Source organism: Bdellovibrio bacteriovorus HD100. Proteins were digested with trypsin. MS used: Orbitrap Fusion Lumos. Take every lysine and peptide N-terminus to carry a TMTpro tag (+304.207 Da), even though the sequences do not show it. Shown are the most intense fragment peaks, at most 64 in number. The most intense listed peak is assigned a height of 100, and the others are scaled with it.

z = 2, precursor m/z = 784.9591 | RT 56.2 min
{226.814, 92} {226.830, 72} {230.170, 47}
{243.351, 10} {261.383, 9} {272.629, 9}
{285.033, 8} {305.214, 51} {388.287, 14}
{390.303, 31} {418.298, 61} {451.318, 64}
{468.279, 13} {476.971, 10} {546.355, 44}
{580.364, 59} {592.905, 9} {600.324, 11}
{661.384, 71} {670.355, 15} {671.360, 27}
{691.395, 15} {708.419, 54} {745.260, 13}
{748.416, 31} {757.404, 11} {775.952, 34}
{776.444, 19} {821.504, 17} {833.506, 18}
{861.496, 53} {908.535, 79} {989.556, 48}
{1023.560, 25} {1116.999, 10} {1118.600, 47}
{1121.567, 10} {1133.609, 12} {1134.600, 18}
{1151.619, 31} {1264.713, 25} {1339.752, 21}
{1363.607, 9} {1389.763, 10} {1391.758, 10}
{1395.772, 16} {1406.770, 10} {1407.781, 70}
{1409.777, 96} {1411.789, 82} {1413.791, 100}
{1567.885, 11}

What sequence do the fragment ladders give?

For the precursor at m/z 784.9591 in charge state 2+, the neutral mass is 1567.904 Da.

y series from the C-terminal end, starting value H2O + H+ (19.018):
y1 451.318: +432.300 = K(+304.21)
y2 580.364: +129.046 = E
y3 708.419: +128.055 = Q
y4 821.504: +113.085 = L/I
y5 908.535: +87.031 = S
y6 1023.560: +115.025 = D
y7 1151.619: +128.059 = Q
Delta mass, final y ion to intact peptide (MH+): 417.29 = L/I with the terminal +304.21

In the b series, reading runs from the N-terminus and begins at a proton (1.007):
b1 418.298: +417.291 = L/I with the terminal +304.21
b2 546.355: +128.057 = Q
b3 661.384: +115.029 = D
b4 748.416: +87.032 = S
b5 861.496: +113.080 = L/I
b6 989.556: +128.060 = Q
b7 1118.600: +129.044 = E
Mass difference, last b ion to MH+ minus H2O: 432.30 = K(+304.21)

Matched to LQDSLQEK, 1567.907 Da calc. These steps cannot tell L from I.

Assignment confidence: 99%
Assignments: 451.318 = y1; 580.364 = y2; 708.419 = y3; 821.504 = y4; 908.535 = y5; 1023.560 = y6; 1151.619 = y7; 418.298 = b1; 546.355 = b2; 661.384 = b3; 748.416 = b4; 861.496 = b5; 989.556 = b6; 1118.600 = b7; 691.395 = y3-NH3; 1133.609 = y7-H2O; 1134.600 = y7-NH3; 390.303 = a1; 833.506 = a5; 775.952 = precursor-H2O^2; 776.444 = precursor-NH3^2; 305.214 = whole tag